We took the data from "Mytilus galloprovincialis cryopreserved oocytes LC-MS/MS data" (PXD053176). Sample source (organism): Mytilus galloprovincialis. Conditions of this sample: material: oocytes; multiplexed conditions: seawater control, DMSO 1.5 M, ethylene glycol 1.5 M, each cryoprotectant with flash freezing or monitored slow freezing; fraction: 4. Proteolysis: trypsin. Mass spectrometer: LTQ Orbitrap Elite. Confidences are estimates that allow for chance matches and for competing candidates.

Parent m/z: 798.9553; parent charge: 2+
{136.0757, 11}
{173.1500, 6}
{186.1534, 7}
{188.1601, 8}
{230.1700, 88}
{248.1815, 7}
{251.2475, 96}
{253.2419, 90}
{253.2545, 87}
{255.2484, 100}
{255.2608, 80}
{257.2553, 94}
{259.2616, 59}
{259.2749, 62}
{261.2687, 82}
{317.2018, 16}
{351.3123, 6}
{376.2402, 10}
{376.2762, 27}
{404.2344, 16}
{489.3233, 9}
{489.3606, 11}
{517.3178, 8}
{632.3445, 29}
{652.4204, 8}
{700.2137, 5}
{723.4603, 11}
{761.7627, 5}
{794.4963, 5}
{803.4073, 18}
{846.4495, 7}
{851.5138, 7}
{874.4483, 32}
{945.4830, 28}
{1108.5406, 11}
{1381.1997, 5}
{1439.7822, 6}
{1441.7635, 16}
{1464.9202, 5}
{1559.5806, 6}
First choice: [+229.1629]-SSLDNGAAYLK[+229.1629]
Chance of being right: 0.99
Modifications: a TMT 6/10/11-plex tag on the N-terminus and a TMT 6/10/11-plex tag on K11
Calculated monoisotopic mass: 1595.8925 Da
Precursor mass error: +2.2 ppm
Backbone bonds with an ion: 10 of 10
Precursor neutral mass: 1595.896 Da
Order not shown by the fragments: none
Marked peaks: 230.1700 intact tag, 874.4483 b7, 632.3445 b4, 945.4830 b8, 376.2762 y1, 803.4073 b6, 404.2344 b2, 317.2018 b1, 1108.5406 b9, 723.4603 y4, 136.0757 immonium Y, 489.3606 y2, 376.2402 a2, 489.3233 a3, 652.4204 y3, 517.3178 b3, 851.5138 y6, 846.4495 a7, 794.4963 y5